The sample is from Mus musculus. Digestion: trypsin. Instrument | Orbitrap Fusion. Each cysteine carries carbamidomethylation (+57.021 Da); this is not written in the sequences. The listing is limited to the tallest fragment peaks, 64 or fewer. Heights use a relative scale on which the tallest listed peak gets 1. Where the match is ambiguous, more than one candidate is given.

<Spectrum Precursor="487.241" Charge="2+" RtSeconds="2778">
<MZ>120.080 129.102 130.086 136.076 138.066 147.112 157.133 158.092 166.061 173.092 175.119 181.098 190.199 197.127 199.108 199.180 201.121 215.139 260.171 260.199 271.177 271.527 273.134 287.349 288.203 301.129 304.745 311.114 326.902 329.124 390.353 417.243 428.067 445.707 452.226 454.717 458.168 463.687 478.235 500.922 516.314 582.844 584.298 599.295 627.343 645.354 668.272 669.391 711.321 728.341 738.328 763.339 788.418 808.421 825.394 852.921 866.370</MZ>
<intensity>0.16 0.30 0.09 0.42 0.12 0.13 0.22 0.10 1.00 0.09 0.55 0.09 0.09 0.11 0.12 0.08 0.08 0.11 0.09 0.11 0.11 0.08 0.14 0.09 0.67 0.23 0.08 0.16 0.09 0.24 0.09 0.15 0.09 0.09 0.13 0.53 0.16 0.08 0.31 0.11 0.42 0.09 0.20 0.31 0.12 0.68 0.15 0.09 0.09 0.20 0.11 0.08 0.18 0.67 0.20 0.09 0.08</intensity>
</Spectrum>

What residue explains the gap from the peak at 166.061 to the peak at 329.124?
The gap is 163.063, which matches tyrosine (Y), residue mass 163.063.

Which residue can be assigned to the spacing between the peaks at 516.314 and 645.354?
The peaks are 129.040 apart, matching glutamate (E) with residue mass 129.043.

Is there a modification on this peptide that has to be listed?
Yes, namely formylation on the N-terminus.

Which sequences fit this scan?
[Formyl]-HYEVEIR
Match confidence: fairly confident, 90%

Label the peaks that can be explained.
y1 175.119, y2 288.203, y3 417.243, y4 516.314, y5 645.354, y6 808.421, b1 166.061, b2 329.124, b3 458.168, y1-NH3 158.092, y2-NH3 271.177, y5-H2O 627.343, b2-H2O 311.114, b5-H2O 668.272, a1 138.066, a2 301.129, p-H2O++ 478.235, Imm-Y 136.076

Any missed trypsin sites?
None present.